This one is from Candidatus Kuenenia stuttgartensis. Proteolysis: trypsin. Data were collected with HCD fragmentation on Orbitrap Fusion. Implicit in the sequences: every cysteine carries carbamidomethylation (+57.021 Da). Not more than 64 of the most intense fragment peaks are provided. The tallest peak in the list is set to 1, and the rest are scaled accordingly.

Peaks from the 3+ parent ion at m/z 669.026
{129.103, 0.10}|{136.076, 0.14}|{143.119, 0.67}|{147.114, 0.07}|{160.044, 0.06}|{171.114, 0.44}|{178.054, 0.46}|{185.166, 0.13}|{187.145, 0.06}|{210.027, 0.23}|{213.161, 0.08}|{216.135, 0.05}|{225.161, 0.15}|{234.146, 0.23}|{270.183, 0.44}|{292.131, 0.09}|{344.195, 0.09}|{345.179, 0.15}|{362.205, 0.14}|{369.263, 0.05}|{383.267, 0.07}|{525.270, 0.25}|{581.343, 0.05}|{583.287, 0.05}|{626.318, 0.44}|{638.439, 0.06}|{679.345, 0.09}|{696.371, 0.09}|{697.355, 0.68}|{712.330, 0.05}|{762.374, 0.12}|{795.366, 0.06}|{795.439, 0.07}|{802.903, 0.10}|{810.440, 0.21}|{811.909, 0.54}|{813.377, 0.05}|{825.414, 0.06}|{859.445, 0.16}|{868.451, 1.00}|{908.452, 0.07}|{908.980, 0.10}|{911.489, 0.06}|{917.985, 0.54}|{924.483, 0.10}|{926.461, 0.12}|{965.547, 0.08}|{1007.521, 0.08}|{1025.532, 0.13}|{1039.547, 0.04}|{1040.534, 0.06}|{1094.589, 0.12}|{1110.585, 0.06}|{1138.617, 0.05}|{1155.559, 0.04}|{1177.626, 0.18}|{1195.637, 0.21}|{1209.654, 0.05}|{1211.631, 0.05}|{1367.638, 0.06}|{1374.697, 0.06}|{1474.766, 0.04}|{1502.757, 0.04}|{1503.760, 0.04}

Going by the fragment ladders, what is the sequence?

The uncharged mass of the precursor at m/z 669.026 (3+) is 2004.056 Da.

Here is the y series, read from the C-terminus and starting from water plus a proton (19.018):
y1 147.114: +128.096 = K
y2 234.146: +87.032 = S
y3 362.205: +128.059 = Q
y4 525.270: +163.065 = Y
y5 626.318: +101.048 = T
y6 697.355: +71.037 = A
y7 810.440: +113.085 = L/I
y8 911.489: +101.049 = T
y9 1040.534: +129.045 = E
y10 1155.559: +115.025 = D
y12 1367.638: +212.079 = possibly D + P
From: last y ion; to: whole peptide (MH+); difference: 637.43 = a gap (residues unknown)

b series, reading in from the N-terminus, initial value a proton (1.007):
b2 171.114: +170.107 = possibly A + V, or G + L/I
b3 270.183: +99.069 = V
b4 383.267: +113.084 = L/I
b6 638.439: +255.172 = possibly R + V
b? 965.547: +327.108 = a gap (residues unknown)
b? 1094.589: +129.042 = E
b? 1195.637: +101.048 = T

Putting the steps together: [gap 170.107]VL[gap 255.172][gap 212.079]DETLATYQSK. This is not a full sequence. L = Leu or Ile.

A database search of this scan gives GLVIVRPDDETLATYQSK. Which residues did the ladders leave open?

GL accounts for the 170.107 gap (calc. 170.106).
VR accounts for the 255.172 gap (calc. 255.170).
PD accounts for the 212.079 gap (calc. 212.080).
The whole peptide comes to 2004.053 Da, against 2004.056 measured.

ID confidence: confident, 99%
Annotated peaks: y1-H2O at 129.103, Y immonium at 136.076, a2 at 143.119, y1 at 147.114, b2 at 171.114, int LV-CO at 185.166, int LV at 213.161, y2-H2O at 216.135, y2 at 234.146, b3 at 270.183, int YQ at 292.131, y3-H2O at 344.195, y3-NH3 at 345.179, y3 at 362.205, int IVR at 369.263, b4 at 383.267, y4 at 525.270, y5 at 626.318, b6 at 638.439, y6-H2O at 679.345, y6 at 697.355, y13++ at 762.374, y14-H2O++ at 802.903, y7 at 810.440, y14++ at 811.909, y15-H2O++ at 859.445, y15++ at 868.451, y16-H2O++ at 908.980, y8 at 911.489, y16++ at 917.985, b9 at 965.547, y9 at 1040.534, b10 at 1094.589, y10 at 1155.559, b11-H2O at 1177.626, b11 at 1195.637, y12 at 1367.638